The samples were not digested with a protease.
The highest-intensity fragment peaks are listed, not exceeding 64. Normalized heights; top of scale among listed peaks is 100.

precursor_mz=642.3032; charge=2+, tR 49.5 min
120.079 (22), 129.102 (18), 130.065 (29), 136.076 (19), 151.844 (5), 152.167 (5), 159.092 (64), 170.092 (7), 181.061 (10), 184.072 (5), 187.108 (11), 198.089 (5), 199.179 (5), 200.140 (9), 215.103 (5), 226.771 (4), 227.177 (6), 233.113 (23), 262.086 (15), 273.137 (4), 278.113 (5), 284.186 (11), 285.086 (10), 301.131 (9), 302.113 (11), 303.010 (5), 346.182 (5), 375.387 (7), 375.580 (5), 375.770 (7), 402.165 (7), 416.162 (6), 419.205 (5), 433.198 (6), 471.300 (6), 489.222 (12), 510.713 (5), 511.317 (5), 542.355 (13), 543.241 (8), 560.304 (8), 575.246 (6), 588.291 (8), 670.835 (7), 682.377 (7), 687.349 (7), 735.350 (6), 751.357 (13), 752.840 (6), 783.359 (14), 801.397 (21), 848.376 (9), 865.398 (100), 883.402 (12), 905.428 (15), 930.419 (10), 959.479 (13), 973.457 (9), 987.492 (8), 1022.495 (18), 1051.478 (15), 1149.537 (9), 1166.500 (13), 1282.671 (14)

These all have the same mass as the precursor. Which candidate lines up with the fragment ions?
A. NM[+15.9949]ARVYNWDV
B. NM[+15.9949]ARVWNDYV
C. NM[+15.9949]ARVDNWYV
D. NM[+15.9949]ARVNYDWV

Pick A, NM[+15.9949]ARVYNWDV. A count of matched b and y ions gives 10 for A, 5 for B, 5 for C and 7 for D.

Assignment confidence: 0.99
Peak labels:
m/z 233.113: y2
m/z 1022.495: y8
m/z 262.086: b2
m/z 489.222: b4
m/z 588.291: b5
m/z 751.357: b6
m/z 865.398: b7
m/z 433.198: b7²⁺
m/z 1051.478: b8
m/z 1166.500: b9
m/z 215.103: y2-H2O
m/z 198.089: b2-CH4SO
m/z 801.397: b7-CH4SO
m/z 848.376: b7-NH3
m/z 575.246: b9-NH3²⁺
m/z 273.137: internal NW-CO
m/z 278.113: internal YN
m/z 301.131: internal NW
m/z 302.113: internal WD
m/z 136.076: imm(Y)
m/z 159.092: imm(W)